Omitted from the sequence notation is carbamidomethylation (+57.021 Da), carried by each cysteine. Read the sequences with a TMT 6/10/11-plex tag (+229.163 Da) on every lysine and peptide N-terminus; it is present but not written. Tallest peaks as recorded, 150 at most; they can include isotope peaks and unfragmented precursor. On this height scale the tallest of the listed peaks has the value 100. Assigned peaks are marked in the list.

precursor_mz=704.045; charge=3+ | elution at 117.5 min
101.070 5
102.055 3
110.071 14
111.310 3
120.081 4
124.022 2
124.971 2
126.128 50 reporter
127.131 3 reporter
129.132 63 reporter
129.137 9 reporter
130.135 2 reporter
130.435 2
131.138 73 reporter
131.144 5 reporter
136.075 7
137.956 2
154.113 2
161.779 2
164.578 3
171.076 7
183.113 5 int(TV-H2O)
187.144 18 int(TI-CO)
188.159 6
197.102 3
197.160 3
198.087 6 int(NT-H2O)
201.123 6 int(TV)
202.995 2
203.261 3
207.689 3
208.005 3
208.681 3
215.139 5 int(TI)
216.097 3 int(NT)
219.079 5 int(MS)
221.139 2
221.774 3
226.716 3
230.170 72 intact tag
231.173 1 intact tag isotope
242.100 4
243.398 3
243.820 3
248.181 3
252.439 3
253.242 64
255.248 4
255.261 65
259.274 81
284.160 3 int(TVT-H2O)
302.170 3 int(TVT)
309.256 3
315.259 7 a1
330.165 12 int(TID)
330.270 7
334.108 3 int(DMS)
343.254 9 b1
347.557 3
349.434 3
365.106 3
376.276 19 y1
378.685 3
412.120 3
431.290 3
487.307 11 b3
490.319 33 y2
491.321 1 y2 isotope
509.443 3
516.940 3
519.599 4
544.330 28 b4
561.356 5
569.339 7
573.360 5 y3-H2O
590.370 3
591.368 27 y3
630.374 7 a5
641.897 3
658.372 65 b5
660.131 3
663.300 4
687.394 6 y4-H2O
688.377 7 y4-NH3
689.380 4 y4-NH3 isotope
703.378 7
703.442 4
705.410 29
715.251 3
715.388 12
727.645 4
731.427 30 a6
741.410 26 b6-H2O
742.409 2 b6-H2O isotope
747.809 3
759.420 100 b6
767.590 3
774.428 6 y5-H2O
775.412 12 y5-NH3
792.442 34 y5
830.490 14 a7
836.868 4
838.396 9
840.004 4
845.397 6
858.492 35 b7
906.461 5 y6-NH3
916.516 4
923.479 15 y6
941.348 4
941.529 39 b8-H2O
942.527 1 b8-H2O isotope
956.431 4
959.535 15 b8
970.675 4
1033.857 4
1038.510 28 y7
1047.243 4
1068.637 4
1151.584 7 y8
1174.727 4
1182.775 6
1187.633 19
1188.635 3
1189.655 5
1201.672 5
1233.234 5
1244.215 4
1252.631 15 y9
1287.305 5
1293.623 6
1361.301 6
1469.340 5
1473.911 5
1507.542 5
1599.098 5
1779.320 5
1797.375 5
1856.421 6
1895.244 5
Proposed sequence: ISGGNTVTIDMSNTNK - 99%
Modified residues: only the fixed ones
Theoretical neutral mass: 2109.1142 Da
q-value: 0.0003
Precursor neutral mass: 2109.113 Da
Residues the ladder does not order: S2-G3, S12-N13

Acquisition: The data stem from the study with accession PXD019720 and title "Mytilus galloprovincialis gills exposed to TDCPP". Source organism: Mytilus galloprovincialis. Conditions of this sample: run type: fraction series; material: gills; mixed conditions: control, solvent control (acetone) and TDCPP 10 µg/L at 7 and 28 days; extract: high pH reversed-phase peptide fraction; fraction: fraction 5. The proteins were cleaved with trypsin. The peptides were measured on LTQ Orbitrap Elite.